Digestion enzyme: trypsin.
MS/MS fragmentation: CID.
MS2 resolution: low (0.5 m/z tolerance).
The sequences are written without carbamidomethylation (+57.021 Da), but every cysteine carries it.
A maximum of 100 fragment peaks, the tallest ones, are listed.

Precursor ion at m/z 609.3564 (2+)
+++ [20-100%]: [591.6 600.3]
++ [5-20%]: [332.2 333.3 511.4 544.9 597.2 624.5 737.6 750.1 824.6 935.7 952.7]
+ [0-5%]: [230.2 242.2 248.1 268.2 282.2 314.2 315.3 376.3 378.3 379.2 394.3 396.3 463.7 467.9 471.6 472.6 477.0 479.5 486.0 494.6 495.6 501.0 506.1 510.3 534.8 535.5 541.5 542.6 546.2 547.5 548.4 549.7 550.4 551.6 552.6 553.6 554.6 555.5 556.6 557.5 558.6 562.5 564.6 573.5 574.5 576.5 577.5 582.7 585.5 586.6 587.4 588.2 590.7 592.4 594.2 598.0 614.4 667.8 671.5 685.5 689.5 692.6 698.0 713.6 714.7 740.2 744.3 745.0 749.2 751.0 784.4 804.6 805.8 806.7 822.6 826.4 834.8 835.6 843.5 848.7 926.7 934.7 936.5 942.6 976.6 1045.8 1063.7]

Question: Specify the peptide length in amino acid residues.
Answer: Residue count: 10.

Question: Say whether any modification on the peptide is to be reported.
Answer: Yes, it carries a heavy SILAC label on K2 and a heavy SILAC label on K10.

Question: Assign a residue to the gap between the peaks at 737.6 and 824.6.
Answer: The residue matching the gap of 87.0 is serine (S), residue mass 87.0.

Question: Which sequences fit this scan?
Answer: {"EK[+8.0142]QSIIDQIK[+8.0142]": "very strong"}

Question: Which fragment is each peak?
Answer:
ion	m/z
prec-H2O^2	600.3
y5	624.5
y7	824.6
y8	952.7
y9^2	544.9
y4	511.4
y8-NH3	935.7
y6	737.6
y3	396.3
b5-H2O	576.5
b7	822.6
b7-H2O	804.6
y7-H2O	806.7
b3	394.3
y8-H2O	934.7
b9	1063.7
b9-H2O	1045.8
y8-NH3 isotope	936.5

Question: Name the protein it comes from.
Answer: Alkyl hydroperoxide reductase subunit F (ahpF, P66012), residues 102 to 111.

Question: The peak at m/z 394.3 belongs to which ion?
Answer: The signal at m/z 394.3 corresponds to b3, namely the first 3 residues (EKQ), charge 1+.

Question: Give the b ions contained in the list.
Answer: b3, b7 and b9.

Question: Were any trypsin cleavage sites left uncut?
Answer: No.